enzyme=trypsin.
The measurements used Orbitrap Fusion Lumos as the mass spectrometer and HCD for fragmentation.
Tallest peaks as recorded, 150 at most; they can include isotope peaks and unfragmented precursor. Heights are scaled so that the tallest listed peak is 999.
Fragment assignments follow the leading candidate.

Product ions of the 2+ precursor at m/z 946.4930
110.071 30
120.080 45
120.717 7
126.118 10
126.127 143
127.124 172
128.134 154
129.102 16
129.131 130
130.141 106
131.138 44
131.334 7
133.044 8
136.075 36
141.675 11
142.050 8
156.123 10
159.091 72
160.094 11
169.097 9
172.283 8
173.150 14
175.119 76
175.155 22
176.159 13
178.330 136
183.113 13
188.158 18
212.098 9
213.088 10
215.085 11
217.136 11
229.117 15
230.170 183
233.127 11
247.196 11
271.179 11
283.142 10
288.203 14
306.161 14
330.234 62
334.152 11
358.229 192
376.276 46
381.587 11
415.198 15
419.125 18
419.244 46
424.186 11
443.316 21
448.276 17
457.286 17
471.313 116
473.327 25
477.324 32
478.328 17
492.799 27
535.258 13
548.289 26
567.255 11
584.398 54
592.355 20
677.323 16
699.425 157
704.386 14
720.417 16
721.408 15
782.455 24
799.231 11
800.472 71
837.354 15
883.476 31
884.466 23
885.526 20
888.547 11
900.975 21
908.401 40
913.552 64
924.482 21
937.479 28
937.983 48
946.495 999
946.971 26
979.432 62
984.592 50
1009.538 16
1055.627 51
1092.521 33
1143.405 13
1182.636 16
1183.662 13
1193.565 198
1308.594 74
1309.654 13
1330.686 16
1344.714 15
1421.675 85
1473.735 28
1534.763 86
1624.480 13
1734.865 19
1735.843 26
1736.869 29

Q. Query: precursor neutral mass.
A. With 1.00728 as the proton mass, (m/z − 1.00728) × 2 = 1890.971 Da.

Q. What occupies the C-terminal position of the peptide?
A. That is arginine (R).

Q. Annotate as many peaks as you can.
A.
175.119  y_1
288.203  y_2
419.244  y_3
548.289  y_4
677.323  y_5
837.354  y_6
908.401  y_7
979.432  y_8
1092.521  y_9
1193.565  y_10
1308.594  y_11
1421.675  y_12
1534.763  y_13
358.229  b_1
471.313  b_2
584.398  b_3
699.425  b_4
800.472  b_5
913.552  b_6
984.592  b_7
1055.627  b_8
1344.714  b_10
1473.735  b_11
271.179  y_2-NH3
782.455  b_5-H2O
330.234  a_1
443.316  a_2
937.479  parent-H2O(2+)
937.983  parent-NH3(2+)
946.495  parent(2+)
229.117  LD internal
419.125  C[Carbamidomethyl]EE internal
133.044  imm. C(cam)
230.170  tag ion
126.118  tag reporter
126.127  tag reporter
127.124  tag reporter
128.134  tag reporter
129.131  tag reporter
130.141  tag reporter
131.138  tag reporter

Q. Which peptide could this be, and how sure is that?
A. [TMT6plex]-QLLDTIAAC[Carbamidomethyl]EEMLR
Confidence: 0.99

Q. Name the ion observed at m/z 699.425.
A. The m/z 699.425 peak is b_4, meaning the first 4 residues (QLLD), charge 1+.

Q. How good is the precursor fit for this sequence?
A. The error is -1.7 ppm relative to the theoretical m/z of 946.4946.

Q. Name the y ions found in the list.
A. y1, y2, y3, y4, y5, y6, y7, y8, y9, y10, y11, y12 and y13.